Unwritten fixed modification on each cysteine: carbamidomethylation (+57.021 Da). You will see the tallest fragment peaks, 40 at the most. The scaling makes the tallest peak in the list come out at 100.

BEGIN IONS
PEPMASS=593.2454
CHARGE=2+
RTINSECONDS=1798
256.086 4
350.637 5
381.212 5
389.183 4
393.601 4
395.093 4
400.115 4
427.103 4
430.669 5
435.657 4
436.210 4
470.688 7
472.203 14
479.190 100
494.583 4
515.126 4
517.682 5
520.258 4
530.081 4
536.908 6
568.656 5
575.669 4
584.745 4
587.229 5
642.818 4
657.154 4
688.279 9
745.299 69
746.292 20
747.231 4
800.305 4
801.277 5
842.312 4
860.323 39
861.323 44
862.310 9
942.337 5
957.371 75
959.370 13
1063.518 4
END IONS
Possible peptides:
#1 DIPDGTDCHR (99%)
Intensity explained: 61%; Cleavages seen: 6 of 9; Neutral mass: 1184.476 Da; Peptide ends: one end was not made by the enzyme; Order not shown by the fragments: D1-I2, C8-R10
Ions assigned:
y7^2: 430.669
y3: 472.203
y8^2: 479.190
y4: 587.229
y5: 688.279
y6: 745.299
y7-H2O: 842.312
y7: 860.323
y8: 957.371

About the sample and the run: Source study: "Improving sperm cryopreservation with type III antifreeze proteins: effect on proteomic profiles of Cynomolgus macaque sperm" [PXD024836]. The sample: organism: Macaca fascicularis; material: sperm. Proteins were proteolysed with trypsin. The measurements were made on timsTOF Pro.